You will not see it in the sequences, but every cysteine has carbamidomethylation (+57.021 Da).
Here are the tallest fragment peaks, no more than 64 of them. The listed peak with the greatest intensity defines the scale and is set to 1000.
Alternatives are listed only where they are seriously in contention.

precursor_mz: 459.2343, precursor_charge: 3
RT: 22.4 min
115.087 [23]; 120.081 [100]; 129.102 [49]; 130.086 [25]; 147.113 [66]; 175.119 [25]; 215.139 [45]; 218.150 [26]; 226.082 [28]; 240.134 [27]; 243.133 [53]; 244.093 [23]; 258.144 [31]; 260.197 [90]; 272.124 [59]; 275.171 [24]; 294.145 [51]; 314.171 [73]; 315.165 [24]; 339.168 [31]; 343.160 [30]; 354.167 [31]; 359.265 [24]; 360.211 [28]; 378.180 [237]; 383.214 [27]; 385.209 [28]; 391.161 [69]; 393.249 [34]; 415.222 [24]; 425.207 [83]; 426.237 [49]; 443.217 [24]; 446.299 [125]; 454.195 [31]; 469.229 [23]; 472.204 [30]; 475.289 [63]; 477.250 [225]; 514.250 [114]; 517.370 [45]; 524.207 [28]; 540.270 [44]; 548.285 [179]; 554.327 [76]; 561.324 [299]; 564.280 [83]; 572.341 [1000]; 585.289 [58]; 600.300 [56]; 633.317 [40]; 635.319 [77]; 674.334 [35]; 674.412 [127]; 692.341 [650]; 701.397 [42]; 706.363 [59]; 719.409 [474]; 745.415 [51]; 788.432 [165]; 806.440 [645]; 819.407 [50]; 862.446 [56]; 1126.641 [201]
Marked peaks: 147.113 = y1+ +K, 218.150 = y2+ +A, 378.180 = y3+ +C, 477.250 = y4+ +V, 548.285 = y5+ +A, 635.319 = y6+ +S, 692.341 = y7+ +G, 862.446 = y9+ +AV, 272.124 = b3+ +AAE, 385.209 = b4+ +L, 514.250 = b5+ +E, 585.289 = b6+ +A, 129.102 = y1-H2O+, 130.086 = y1-NH3+, 674.334 = y7-H2O+, 115.087 = a2+, 240.134 = internal SAV-H2O, 258.144 = internal SAV, 314.171 = internal AEL, 315.165 = internal AVGS, 443.217 = internal AELE
Best match: AAELEAVGSAVCAK (confidence 0.99)
Mods: only the fixed ones; Chemical formula: C57H98N16O21S; Theoretical neutral mass: 1374.6813 Da; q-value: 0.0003; Protein match: CBS domain-containing protein (CHLRE_12g528000v5, A8J5B8)

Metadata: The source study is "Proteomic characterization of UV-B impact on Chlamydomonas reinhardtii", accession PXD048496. The specimen is from Chlamydomonas reinhardtii. Experimental condition: material: cells, membrane-enriched pellet; treatment: control (UV-B blocked); time: 16 h; medium: High Salt Medium. Peptides were generated by digestion with trypsin. The data come from Q Exactive HF.